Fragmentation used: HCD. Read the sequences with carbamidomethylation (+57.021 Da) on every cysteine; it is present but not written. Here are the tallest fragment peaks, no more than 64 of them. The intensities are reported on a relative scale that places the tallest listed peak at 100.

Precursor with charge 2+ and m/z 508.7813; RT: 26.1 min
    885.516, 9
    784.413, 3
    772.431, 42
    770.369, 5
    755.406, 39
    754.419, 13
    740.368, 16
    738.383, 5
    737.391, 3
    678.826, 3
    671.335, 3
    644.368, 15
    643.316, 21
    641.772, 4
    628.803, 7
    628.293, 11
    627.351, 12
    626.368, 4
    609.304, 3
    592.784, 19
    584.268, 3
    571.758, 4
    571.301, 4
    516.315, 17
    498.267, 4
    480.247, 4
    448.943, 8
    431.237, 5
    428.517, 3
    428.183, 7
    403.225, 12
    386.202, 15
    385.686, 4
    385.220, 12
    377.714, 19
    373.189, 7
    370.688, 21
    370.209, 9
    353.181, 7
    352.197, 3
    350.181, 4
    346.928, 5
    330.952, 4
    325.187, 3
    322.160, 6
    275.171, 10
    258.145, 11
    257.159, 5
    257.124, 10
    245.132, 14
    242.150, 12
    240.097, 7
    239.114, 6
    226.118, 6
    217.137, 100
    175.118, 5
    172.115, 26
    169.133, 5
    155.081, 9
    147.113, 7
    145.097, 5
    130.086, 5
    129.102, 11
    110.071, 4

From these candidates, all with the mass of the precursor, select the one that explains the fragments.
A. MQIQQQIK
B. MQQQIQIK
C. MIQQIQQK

Answer: C (MIQQIQQK). Matches among the b and y ions: 5 for A, 2 for B and 9 for C.

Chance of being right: 99%
Labelled peaks: {"a2": 217.14, "y6": 772.43, "y6-NH3": 755.41, "y4": 516.32, "y5": 644.37, "y3-NH3": 386.20, "b2": 245.13, "y3": 403.23, "y3-H2O": 385.22, "y5-NH3": 627.35, "int(IQ)": 242.15, "y2-NH3": 258.15, "y1-H2O": 129.10, "int(QQ)": 257.12, "y2": 275.17, "int(IQQ)": 370.21, "y7": 885.52, "y1": 147.11, "b3": 373.19, "y2-H2O": 257.16, "y1-NH3": 130.09, "int(QQIQ)": 498.27}